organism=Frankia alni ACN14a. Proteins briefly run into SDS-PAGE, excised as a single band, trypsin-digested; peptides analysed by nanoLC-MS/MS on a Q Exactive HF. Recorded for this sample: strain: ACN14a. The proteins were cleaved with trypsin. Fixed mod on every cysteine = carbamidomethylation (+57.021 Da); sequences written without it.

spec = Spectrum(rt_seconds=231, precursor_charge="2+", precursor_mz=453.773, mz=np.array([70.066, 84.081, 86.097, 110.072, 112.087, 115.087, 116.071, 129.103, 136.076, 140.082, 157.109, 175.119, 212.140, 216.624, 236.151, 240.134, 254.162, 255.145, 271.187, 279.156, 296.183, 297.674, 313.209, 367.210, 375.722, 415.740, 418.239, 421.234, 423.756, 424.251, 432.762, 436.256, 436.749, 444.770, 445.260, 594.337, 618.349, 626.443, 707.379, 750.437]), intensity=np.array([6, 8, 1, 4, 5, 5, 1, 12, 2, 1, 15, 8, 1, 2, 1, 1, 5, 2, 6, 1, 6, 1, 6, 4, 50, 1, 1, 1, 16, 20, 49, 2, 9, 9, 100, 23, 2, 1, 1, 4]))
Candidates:
  RRPPGAPR (confidence 95%)
Modifications: none
Molecular formula: C38H67N17O9
Calculated monoisotopic mass: 905.5308 Da
Intensity explained: 62%
Backbone bonds with an ion: 4 of 7
Source protein: Transmembrane protein (FRAAL1404, Q0RQW0)
Ions assigned: 70.066 immonium P, 112.087 immonium R-NH3, 157.109 y(1)-H2O, 175.119 y(1), 254.162 b(4)++, 255.145 y(2)-NH3, 296.183 b(2)-NH3, 297.674 y(6)++, 313.209 b(2), 367.210 y(7)-NH3++, 375.722 y(7)++, 444.770 precursor-H2O++, 445.260 precursor-NH3++, 594.337 y(6), 618.349 b(6)-NH3, 750.437 y(7)